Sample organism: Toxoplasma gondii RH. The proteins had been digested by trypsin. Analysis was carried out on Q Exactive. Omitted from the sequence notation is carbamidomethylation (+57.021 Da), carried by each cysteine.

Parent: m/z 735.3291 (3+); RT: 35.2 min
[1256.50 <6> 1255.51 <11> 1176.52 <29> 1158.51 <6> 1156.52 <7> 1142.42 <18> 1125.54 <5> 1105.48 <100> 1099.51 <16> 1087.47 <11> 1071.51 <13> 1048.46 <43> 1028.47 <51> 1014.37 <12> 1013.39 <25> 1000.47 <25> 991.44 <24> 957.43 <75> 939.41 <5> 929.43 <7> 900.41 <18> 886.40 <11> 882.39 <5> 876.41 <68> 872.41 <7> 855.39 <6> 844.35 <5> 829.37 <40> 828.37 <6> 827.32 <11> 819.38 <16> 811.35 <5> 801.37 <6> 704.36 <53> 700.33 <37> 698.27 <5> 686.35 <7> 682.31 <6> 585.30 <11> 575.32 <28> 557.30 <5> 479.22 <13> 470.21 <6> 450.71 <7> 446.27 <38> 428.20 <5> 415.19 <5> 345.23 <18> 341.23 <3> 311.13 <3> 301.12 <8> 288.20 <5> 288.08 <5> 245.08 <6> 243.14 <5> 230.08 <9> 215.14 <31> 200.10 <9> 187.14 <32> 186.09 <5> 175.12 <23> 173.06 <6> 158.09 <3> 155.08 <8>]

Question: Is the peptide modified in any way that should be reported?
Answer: No, none to report.

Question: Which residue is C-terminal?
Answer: Arginine, symbol R.

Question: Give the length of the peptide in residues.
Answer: Number of residues: 22.

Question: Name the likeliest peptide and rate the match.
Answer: ALREDDEAGAAGGDGDEETGLR
Est. probability: 99%

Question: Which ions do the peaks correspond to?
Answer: 1105.48 is y11; 957.43 is b9; 876.41 is y8; 704.36 is y6; 1028.47 is b10; 1048.46 is y10; 829.37 is b7; 446.27 is y4; 700.33 is b6; 1176.52 is y12; 575.32 is y5; 1000.47 is a10; 991.44 is y9; 175.12 is y1; 345.23 is y3; 900.41 is b8; 1099.51 is b11; 819.38 is y7; 1071.51 is a11; 479.22 is b9++; 585.30 is b5; 1087.47 is y11-H2O; 200.10 is int(AGA); 230.08 is int(GGD); 301.12 is int(AGGD); 872.41 is a8; 450.71 is b8++; 686.35 is y6-H2O; 929.43 is a9; 1156.52 is b12; 682.31 is b6-H2O; 801.37 is y7-H2O; 245.08 is int(ED); 173.06 is int(GD); 1158.51 is y12-H2O; 470.21 is b9-H2O++; 811.35 is b7-H2O; 882.39 is b8-H2O; 939.41 is b9-H2O; 288.20 is y2; 415.19 is b7++; 186.09 is int(AGG); 288.08 is int(DGD); 557.30 is y5-H2O; 158.09 is y1-NH3; 341.23 is b3

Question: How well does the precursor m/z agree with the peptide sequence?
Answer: Since the calculated m/z is 735.3281, the error works out to +1.3 ppm.

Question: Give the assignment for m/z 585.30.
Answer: You are looking at b5 at m/z 585.30, which corresponds to the first 5 residues (ALRED), charge 1+.